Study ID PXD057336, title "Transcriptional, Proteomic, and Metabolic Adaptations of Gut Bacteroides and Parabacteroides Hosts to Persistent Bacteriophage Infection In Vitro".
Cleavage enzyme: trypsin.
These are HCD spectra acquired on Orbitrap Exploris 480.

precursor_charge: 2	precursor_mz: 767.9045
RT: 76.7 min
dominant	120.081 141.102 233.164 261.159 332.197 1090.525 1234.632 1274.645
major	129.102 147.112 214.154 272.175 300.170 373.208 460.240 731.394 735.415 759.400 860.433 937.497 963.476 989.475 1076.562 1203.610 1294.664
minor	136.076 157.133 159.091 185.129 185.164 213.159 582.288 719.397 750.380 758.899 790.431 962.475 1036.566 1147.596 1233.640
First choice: FLALTEEGTLSPEK
P(correct): 99%
Mods: none
Chemical formula: C69H111N15O24
Calculated mass: 1533.7926 Da
Error: +1.2 ppm
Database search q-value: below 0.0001
Species: Bacteroides intestinalis
Precursor neutral mass: 1533.794 Da
Annotation: immonium F at 120.081 | y1-H2O at 129.102 | y1 at 147.112 | int. LA-CO at 157.133 | int. LA at 185.129 | a2 at 233.164 | b2 at 261.159 | b3 at 332.197 | y3 at 373.208 | y4 at 460.240 | y7 at 731.394 | parent-H2O++ at 758.899 | y8 at 860.433 | b9 at 962.475 | y9 at 989.475 | y10 at 1090.525 | y11 at 1203.610 | y12 at 1274.645